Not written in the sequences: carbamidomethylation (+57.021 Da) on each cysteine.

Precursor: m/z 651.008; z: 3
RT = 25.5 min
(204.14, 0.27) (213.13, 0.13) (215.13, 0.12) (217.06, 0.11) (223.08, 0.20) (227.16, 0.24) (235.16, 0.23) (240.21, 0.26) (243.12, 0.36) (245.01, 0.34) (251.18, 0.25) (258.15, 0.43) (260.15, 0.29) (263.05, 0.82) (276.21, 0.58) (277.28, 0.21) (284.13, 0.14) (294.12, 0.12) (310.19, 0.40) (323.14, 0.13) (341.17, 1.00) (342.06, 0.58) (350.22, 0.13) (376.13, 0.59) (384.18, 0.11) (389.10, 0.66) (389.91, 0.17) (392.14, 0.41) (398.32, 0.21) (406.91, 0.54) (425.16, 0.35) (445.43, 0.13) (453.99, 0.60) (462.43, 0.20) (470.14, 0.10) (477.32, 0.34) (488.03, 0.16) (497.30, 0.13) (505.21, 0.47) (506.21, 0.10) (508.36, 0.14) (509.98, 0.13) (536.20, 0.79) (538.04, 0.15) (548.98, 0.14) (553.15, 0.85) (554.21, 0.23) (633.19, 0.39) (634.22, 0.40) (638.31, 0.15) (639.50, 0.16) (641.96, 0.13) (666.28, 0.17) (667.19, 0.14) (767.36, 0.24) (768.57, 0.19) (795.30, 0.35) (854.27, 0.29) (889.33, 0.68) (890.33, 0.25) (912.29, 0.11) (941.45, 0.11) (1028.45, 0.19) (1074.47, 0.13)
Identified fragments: 204.14 -> y2 +GK | 341.17 -> y3 +H | 453.99 -> y4 +I | 767.36 -> y7 +DVV | 384.18 -> y7++ | 854.27 -> y8 +S | 941.45 -> y9 +S | 1028.45 -> y10 +S | 912.29 -> y17++ | 260.15 -> b2 +KM | 666.28 -> b6 | 795.30 -> b7 +E | 398.32 -> b7++ | 323.14 -> y3-H2O | 638.31 -> a6 | 462.43 -> b8++ or y9-H2O++ | 553.15 -> y5 or b5 | 634.22 -> y6-H2O or y12-H2O++
ID: KMGVHIEQSSSDVVIHGK (very high, 99%)
PTMs: none
Chemical formula: C83H139N25O27S
Calculated mass: 1949.9993 Da
Matched intensity: 30%
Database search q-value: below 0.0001
Neutral mass: 1950.002 Da
Stretches of unproven order: G3-I6, D12-V14, G17-K18

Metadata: Sample origin: Bacillus subtilis subsp. subtilis NCIB 3610 = ATCC 6051 = DSM 10. Conditions of this sample: strain: NCIB 3610; material: pellicle biofilm cells; time: 32 h. Digest: trypsin. The technique used to fragment the peptides was HCD. MS2 resolution: low (0.5 m/z tolerance).